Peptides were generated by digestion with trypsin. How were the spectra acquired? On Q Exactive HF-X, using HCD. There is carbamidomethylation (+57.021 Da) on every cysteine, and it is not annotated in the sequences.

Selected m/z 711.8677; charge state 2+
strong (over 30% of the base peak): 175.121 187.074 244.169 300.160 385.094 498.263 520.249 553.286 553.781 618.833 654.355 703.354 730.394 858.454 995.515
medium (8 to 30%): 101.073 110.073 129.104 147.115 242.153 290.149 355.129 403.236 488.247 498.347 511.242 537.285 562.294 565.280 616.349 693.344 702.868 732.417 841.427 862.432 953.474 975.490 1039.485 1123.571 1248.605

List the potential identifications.
DALQHQNNVLDR
Confidence: 99%

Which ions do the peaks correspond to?
101.073 (imm. Q); 110.073 (imm. H); 175.121 (y1); 187.074 (b2); 242.153 (int LQ); 290.149 (y2); 300.160 (b3); 403.236 (y3); 498.263 (y8++); 537.285 (a5); 553.286 (y9-H2O++); 553.781 (y9-NH3++); 562.294 (y9++); 565.280 (b5); 616.349 (y5); 618.833 (y10++); 654.355 (y11++); 693.344 (b6); 702.868 (prec-H2O++); 703.354 (prec-NH3++); 730.394 (y6); 841.427 (y7-NH3); 858.454 (y7); 995.515 (y8); 1123.571 (y9); 1248.605 (b11)